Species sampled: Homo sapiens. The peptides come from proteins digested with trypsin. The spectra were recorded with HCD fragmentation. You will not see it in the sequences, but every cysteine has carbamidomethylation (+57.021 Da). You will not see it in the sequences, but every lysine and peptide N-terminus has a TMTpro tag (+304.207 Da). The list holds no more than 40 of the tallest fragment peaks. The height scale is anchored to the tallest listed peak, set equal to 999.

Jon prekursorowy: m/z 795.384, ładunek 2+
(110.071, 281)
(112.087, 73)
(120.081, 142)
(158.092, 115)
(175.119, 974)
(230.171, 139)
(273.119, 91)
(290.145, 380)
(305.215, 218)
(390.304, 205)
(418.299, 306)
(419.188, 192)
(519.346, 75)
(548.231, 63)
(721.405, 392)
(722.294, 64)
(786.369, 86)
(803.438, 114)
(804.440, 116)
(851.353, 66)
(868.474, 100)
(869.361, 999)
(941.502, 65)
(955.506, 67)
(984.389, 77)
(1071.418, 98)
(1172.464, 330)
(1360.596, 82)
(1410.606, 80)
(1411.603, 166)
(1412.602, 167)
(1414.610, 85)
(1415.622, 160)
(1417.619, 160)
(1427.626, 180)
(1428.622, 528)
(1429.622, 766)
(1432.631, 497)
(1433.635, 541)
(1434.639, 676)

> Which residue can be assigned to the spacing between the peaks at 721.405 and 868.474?
They sit 147.069 apart, and that matches phenylalanine (F) (residue mass 147.068).

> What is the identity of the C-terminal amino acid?
Arginine (R).

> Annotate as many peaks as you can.
175.12 = y1 +R; 290.15 = y2 +D; 419.19 = y3 +E; 548.23 = y4 +E; 722.29 = y6 +SS; 869.36 = y7 +F; 984.39 = y8 +D; 1071.42 = y9 +S; 1172.46 = y10 +T; 418.30 = b1 +I; 519.35 = b2 +T; 721.41 = b4 +SD; 868.47 = b5 +F; 955.51 = b6 +S; 158.09 = y1-NH3; 273.12 = y2-NH3; 851.35 = y7-H2O; 390.30 = a1; 112.09 = immonium R-NH3; 120.08 = immonium F; 305.22 = cleaved tag

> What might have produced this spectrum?
ITSDFSSEEDR - firm, 99%

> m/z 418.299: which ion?
The peak at m/z 418.299 is the ion b1, which here means the first residue (I), charge 1+.

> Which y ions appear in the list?
y1, y2, y3, y4, y6, y7, y8, y9 and y10.

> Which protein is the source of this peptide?
Nesprin-2 (SYNE2, Q8WXH0), residues 1137 to 1147.